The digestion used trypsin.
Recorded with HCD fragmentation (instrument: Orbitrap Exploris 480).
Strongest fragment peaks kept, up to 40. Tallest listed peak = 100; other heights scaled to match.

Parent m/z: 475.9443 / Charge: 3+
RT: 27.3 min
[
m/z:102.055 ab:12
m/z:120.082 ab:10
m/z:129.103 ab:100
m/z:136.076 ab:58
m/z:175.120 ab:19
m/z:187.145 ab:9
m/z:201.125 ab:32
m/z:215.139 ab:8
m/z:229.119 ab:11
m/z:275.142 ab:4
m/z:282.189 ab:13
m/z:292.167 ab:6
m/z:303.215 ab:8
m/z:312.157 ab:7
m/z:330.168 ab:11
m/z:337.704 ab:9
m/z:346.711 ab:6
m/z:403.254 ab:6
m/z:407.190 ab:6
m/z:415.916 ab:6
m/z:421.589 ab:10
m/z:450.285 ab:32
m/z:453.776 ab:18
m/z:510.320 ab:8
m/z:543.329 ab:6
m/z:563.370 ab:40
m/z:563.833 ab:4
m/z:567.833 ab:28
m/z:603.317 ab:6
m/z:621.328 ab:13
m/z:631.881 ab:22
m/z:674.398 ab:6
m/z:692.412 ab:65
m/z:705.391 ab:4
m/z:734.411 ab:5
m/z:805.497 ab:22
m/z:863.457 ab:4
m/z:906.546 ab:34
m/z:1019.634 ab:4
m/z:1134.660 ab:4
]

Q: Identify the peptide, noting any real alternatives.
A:
- YKDITIELFKR [99%]

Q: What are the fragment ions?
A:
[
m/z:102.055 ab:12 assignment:imm E
m/z:120.082 ab:10 assignment:imm F
m/z:129.103 ab:100 assignment:unassigned
m/z:136.076 ab:58 assignment:imm Y
m/z:175.120 ab:19 assignment:y1
m/z:187.145 ab:9 assignment:int(IT-CO)
m/z:201.125 ab:32 assignment:int(DI-CO)
m/z:215.139 ab:8 assignment:int(IT)
m/z:229.119 ab:11 assignment:int(DI)
m/z:275.142 ab:4 assignment:b2-NH3
m/z:282.189 ab:13 assignment:y4²⁺
m/z:292.167 ab:6 assignment:b2
m/z:303.215 ab:8 assignment:y2
m/z:312.157 ab:7 assignment:int(DIT-H2O)
m/z:330.168 ab:11 assignment:int(DIT)
m/z:337.704 ab:9 assignment:y5-H2O²⁺
m/z:346.711 ab:6 assignment:y5²⁺
m/z:403.254 ab:6 assignment:y6²⁺
m/z:407.190 ab:6 assignment:b3
m/z:415.916 ab:6 assignment:unassigned
m/z:421.589 ab:10 assignment:y10³⁺
m/z:450.285 ab:32 assignment:y3
m/z:453.776 ab:18 assignment:y7²⁺
m/z:510.320 ab:8 assignment:y8²⁺
m/z:543.329 ab:6 assignment:unassigned
m/z:563.370 ab:40 assignment:y4
m/z:563.833 ab:4 assignment:unassigned
m/z:567.833 ab:28 assignment:y9²⁺
m/z:603.317 ab:6 assignment:b5-H2O
m/z:621.328 ab:13 assignment:b5
m/z:631.881 ab:22 assignment:y10²⁺
m/z:674.398 ab:6 assignment:y5-H2O
m/z:692.412 ab:65 assignment:y5
m/z:705.391 ab:4 assignment:unassigned
m/z:734.411 ab:5 assignment:b6
m/z:805.497 ab:22 assignment:y6
m/z:863.457 ab:4 assignment:b7
m/z:906.546 ab:34 assignment:y7
m/z:1019.634 ab:4 assignment:y8
m/z:1134.660 ab:4 assignment:y9
]